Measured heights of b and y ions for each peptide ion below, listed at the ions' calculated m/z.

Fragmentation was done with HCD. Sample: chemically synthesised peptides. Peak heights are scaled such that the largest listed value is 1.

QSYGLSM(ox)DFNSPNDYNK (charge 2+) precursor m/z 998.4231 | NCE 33
147.11;0.323 (y1)
216.10;0.278 (b2)
261.16;0.571 (y2)
379.16;0.150 (b3)
424.22;0.421 (y3)
436.18;0.180 (b4)
539.25;0.136 (y4)
750.34;1.000 (y6)
837.37;0.617 (y7)
951.42;0.397 (y8)
1098.49;0.329 (y9)
1213.51;0.367 (y10)
1447.58;0.277 (y12)

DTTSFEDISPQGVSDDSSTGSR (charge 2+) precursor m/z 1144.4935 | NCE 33
175.12;0.878 (y1)
594.28;0.442 (y6)
911.37;0.473 (y9)
1292.57;0.999 (y13)
1379.60;1.000 (y14)
1736.76;0.434 (y17)

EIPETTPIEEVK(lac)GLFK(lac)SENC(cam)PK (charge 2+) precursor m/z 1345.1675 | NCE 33
147.11;0.627 (y1)
244.17;1.000 (y2)
340.19;0.936 (b3)
469.23;0.664 (b4)
1251.60;0.848 (y10)

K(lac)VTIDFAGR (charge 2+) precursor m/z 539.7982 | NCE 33
175.12;0.184 (y1)
232.14;0.030 (y2)
283.14;0.009 (y5²⁺)
300.19;0.102 (b2)
303.18;0.033 (y3)
390.21;0.011 (y7²⁺)
401.24;0.096 (b3)
450.25;0.203 (y4)
565.27;0.170 (y5)
678.36;0.163 (y6)
779.40;1.000 (y7)
878.47;0.160 (y8)

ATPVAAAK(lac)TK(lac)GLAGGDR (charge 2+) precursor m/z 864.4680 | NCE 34
173.09;0.100 (b2)
175.12;0.732 (y1)
270.14;0.160 (b3)
404.19;0.362 (y4)
475.23;0.250 (y5)
511.29;0.096 (b6)
645.33;0.590 (y7)
778.43;0.283 (y15²⁺)
845.45;0.425 (y8)
946.50;0.902 (y9)
1146.61;0.786 (y10)
1217.65;0.832 (y11)
1288.69;0.999 (y12)
1359.72;1.000 (y13)
1458.79;0.119 (y14)

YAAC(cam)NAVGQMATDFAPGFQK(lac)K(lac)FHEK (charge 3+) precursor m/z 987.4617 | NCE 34
147.11;0.108 (y1)
207.11;0.235 (y3²⁺)
235.11;0.295 (b2)
276.16;0.063 (y2)
306.14;0.127 (b3)
413.21;0.135 (y3)
560.28;0.168 (y4)
695.36;0.379 (y10²⁺)
730.88;0.071 (y11²⁺)
760.40;0.152 (y5)
807.35;0.058 (b8)
960.51;0.175 (y6)
1088.57;0.097 (y7)
1235.64;0.076 (y8)
1292.66;0.142 (y9)
1389.72;1.000 (y10)
1460.75;0.132 (y11)
1722.85;0.067 (y13)
1823.90;0.045 (y14)

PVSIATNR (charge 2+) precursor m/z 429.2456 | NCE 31
175.12;0.058 (y1)
197.13;0.290 (b2)
284.16;0.136 (b3)
287.67;0.004 (y5²⁺)
289.16;0.010 (y2)
380.72;0.004 (y7²⁺)
390.21;0.042 (y3)
397.24;0.013 (b4)
461.25;0.201 (y4)
468.28;0.003 (b5)
569.33;0.004 (b6)
574.33;0.123 (y5)
661.36;1.000 (y6)
760.43;0.205 (y7)

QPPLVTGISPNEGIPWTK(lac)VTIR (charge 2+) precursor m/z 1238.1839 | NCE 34
175.12;0.248 (y1)
226.12;0.056 (b2)
288.20;0.041 (y2)
389.25;0.120 (y3)
488.32;0.069 (y4)
688.44;0.074 (y5)
789.48;0.107 (y6)
806.48;0.034 (b8)
1072.61;1.000 (y8)
1125.63;0.031 (y20²⁺)
1174.15;0.067 (y21²⁺)
1185.70;0.058 (y9)
1242.72;0.297 (y10)
1582.86;0.605 (y13)
1669.89;0.638 (y14)
1782.97;0.082 (y15)
1840.00;0.173 (y16)
1941.04;0.288 (y17)

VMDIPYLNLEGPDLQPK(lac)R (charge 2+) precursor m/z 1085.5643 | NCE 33
175.12;0.192 (y1)
231.12;0.217 (b2)
346.14;0.988 (b3)
375.24;0.020 (y2)
459.23;0.043 (b4)
472.29;0.400 (y3)
600.35;0.125 (y4)
713.43;0.451 (y5)
719.34;0.068 (b6)
856.45;0.060 (y14²⁺)
925.51;0.248 (y7)
946.47;0.032 (b8)
982.53;0.825 (y8)
1111.57;0.474 (y9)
1224.66;0.264 (y10)
1338.70;0.516 (y11)
1451.79;0.231 (y12)
1614.85;0.151 (y13)
1711.90;1.000 (y14)

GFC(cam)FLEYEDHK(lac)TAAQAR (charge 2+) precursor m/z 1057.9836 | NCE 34
175.12;0.266 (y1)
205.10;0.144 (b2)
246.16;0.102 (y2)
365.13;0.186 (b3)
374.21;0.084 (y3)
445.25;0.218 (y4)
477.76;0.078 (y8²⁺)
512.20;0.055 (b4)
516.29;0.255 (y5)
535.27;0.039 (y9²⁺)
617.34;0.394 (y6)
681.33;0.140 (y11²⁺)
745.85;0.051 (y12²⁺)
817.45;0.331 (y7)
954.51;1.000 (y8)
1069.54;0.484 (y9)
1198.58;0.419 (y10)
1361.64;0.766 (y11)
1490.69;0.548 (y12)
1603.77;0.303 (y13)
1750.84;0.133 (y14)

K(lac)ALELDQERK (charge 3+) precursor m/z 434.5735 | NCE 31
147.11;1.000 (y1)
272.16;0.939 (b2)
280.66;0.161 (y4²⁺)
303.21;0.083 (y2)
338.17;0.138 (y5²⁺)
385.24;0.313 (b3)
432.26;0.168 (y3)
435.73;0.877 (b7²⁺)
459.24;0.113 (y7²⁺)
514.29;0.156 (b4)
515.78;0.400 (y8²⁺)
551.30;0.383 (y9²⁺)
560.32;0.209 (y4)
675.34;0.424 (y5)
742.40;0.020 (b6)
788.43;0.307 (y6)

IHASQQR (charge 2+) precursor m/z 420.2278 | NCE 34
175.12;1.000 (y1)
251.15;0.098 (b2)
303.18;0.022 (y2)
322.19;0.132 (b3)
333.17;0.039 (b6²⁺)
409.22;0.040 (b4)
665.34;0.027 (b6)

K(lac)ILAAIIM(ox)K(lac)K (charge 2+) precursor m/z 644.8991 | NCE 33
147.11;0.258 (y1)
314.21;0.937 (b2)
347.23;0.324 (y2)
427.29;0.387 (b3)
494.26;0.389 (y3)
498.33;0.074 (b4)
569.37;0.086 (b5)
607.35;0.316 (y4)
682.45;0.057 (b6)
720.43;0.230 (y5)
791.47;0.470 (y6)
862.51;0.608 (y7)
975.59;1.000 (y8)
1088.67;0.085 (y9)

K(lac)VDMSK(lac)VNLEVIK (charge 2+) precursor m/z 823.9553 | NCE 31
147.11;0.799 (y1)
260.20;0.273 (y2)
300.19;1.000 (b2)
359.27;0.082 (y3)
415.22;0.760 (b3)
488.31;0.067 (y4)
546.26;0.330 (b4)
551.33;0.197 (y9²⁺)
633.29;0.238 (b5)
694.36;0.140 (b11²⁺)
715.43;0.229 (y6)
814.50;0.130 (y7)
932.48;0.295 (b7)
1014.62;0.212 (y8)
1046.52;0.064 (b8)
1101.65;0.306 (y9)
1159.60;0.044 (b9)
1232.69;0.144 (y10)
1347.72;0.598 (y11)
1446.79;0.084 (y12)